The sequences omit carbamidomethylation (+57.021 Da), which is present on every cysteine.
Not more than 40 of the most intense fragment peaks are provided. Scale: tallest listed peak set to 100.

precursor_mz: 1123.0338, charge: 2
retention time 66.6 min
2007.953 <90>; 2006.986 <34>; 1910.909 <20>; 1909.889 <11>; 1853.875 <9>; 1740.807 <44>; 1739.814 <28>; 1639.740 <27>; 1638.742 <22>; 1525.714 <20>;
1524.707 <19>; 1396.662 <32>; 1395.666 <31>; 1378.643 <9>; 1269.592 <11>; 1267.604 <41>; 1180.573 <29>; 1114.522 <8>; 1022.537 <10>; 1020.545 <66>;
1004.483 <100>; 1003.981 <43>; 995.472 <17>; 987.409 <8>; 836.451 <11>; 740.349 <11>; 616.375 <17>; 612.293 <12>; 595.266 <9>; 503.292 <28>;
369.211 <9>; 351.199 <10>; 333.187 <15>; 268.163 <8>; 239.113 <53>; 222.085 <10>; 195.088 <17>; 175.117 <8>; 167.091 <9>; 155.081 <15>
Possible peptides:
#1 THPGITNEQSCPSGYIGLASR (very high)
Modified residues: only the fixed ones; Elemental formula: C94H149N29O33S; Theoretical neutral mass: 2244.0593 Da; Matched intensity: 74%; Bonds covered: 14 of 20; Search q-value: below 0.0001; Species: Mytilus edulis; Neutral mass: 2244.053 Da; Stretches of unproven order: T1-H2, G4-I5, P12-S13, G14-Y15, G17-L18, A19-S20
What each peak is: int. PG = 155.081, y1+ = 175.117, b2+ = 239.113, int. PGI = 268.163, y3+ = 333.187, int. PGIT = 369.211, y5+ = 503.292, int. PGITNE = 612.293, y6+ = 616.375, y8+ = 836.451, y19-NH3++ = 995.472, y19++ = 1003.981, y19++ M+1 = 1004.483, y10+ = 1020.545, precursor-NH3++ = 1114.522, y11+ = 1180.573, y12+ = 1267.604, y13-NH3+ = 1378.643, y13+ = 1395.666, y13+ M+1 = 1396.662, y14+ = 1524.707, y14+ M+1 = 1525.714, y15+ = 1638.742, y15+ M+1 = 1639.740, y16+ = 1739.814, y16+ M+1 = 1740.807, y18+ = 1909.889

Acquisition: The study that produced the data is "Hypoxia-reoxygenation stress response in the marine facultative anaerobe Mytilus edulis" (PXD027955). Taxonomy: Mytilus edulis. Sample details: material: digestive gland mitochondria; extract: phosphoprotein enrichment; treatment: hypoxia-reoxygenation (10 min anoxia, 15 min reoxygenation). Proteins were proteolysed with trypsin. Spectra from Q Exactive.